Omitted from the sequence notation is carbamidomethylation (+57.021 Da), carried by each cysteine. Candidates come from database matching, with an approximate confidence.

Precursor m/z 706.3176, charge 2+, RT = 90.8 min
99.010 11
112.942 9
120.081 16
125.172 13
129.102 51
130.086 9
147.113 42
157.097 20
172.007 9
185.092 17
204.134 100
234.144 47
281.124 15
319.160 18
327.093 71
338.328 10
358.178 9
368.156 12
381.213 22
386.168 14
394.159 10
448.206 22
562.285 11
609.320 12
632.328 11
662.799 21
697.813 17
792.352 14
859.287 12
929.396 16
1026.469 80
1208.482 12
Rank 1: SPNSPHCAIEN[Deamidated]GK
Reliability: secure
Molecular formula: C57H90N18O22S | Explained intensity: 63% | Cleavages seen: 9 of 12 | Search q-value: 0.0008 | Protein: GMP synthase [glutamine-hydrolyzing] (guaA, O25165) | Position in protein: 144-156 | Precursor neutral mass: 1410.621 Da | Residues the ladder does not order: N3-S4, P5-H6, A8-I9
Interpreted peaks:
147.11 → y1
204.13 → y2
319.16 → y3
448.21 → y4
632.33 → y6
792.35 → y7
1026.47 → y9
662.80 → y12²⁺
185.09 → b2
386.17 → b4
1208.48 → b11
129.10 → y1-H2O
130.09 → y1-NH3
281.12 → b3-H2O
368.16 → b4-H2O
157.10 → a2
697.81 → precursor-NH3²⁺

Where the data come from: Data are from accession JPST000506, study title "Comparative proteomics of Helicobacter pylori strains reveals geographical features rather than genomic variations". Sample details: organism: Helicobacter pylori. The proteins underwent trypsin digestion.